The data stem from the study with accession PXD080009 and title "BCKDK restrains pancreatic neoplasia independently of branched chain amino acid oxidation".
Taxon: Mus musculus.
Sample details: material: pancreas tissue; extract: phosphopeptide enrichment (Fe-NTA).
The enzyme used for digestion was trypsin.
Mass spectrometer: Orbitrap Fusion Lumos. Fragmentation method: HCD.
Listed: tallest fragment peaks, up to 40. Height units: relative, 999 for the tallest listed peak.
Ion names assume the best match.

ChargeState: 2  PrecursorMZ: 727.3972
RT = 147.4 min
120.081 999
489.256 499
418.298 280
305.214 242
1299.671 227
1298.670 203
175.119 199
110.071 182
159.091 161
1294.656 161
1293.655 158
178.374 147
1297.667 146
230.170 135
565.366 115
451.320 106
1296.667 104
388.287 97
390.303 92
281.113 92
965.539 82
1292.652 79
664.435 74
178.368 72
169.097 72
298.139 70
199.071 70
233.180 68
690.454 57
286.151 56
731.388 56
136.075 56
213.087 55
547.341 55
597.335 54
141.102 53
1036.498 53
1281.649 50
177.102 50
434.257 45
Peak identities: 175.119 is y1 +R, 489.256 is y3 +WQ, 1036.498 is y7, 418.298 is b1 +[TMTpro]-I, 565.366 is b2 +F, 664.435 is b3 +V, 965.539 is b5 +WD, 286.151 is y2-NH3, 390.303 is a1, 120.081 is F immonium, 159.091 is W immonium, 305.214 is intact tag
Suggested sequence: [TMTpro]-IFVWDWQR
Match confidence: 98%
PTMs: a TMTpro tag on the N-terminus
Formula: C65[13C]7H101N15[15N]2O15
Calculated monoisotopic mass: 1452.7839 Da
Precursor mass error: -2.8 ppm
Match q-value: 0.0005
Neutral mass: 1452.780 Da